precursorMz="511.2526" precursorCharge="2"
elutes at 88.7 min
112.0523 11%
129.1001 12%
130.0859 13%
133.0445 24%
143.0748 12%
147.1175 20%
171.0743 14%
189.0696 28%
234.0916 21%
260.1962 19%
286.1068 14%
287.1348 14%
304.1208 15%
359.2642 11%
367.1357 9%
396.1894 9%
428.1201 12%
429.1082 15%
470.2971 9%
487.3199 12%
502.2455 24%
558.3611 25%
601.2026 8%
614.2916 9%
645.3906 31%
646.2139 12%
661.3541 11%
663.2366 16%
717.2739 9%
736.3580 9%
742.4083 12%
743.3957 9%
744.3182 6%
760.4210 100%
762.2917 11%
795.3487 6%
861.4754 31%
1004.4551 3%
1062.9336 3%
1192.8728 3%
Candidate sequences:
1. C(cam)TDSAQVLK, 0.99
Mods: carbamidomethylation on C1
Molecular formula: C41H72N12O16S
Mass error: -0.3 ppm
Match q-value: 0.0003
Precursor neutral mass: 1020.491 Da
Stretches of unproven order: L8-K9
Fragment ions:
260.1962: y2
359.2642: y3
487.3199: y4
558.3611: y5
645.3906: y6
760.4210: y7
861.4754: y8
663.2366: b6
130.0859: y1-NH3
470.2971: y4-NH3
742.4083: y7-H2O
743.3957: y7-NH3
646.2139: b6-NH3
133.0445: a1
234.0916: a2
502.2455: precursor-H2O++
287.1348: int SAQ

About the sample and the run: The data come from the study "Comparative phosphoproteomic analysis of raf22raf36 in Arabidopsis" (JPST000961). Organism of origin: Arabidopsis thaliana. The digestion used trypsin. Acquired on TripleTOF 5600.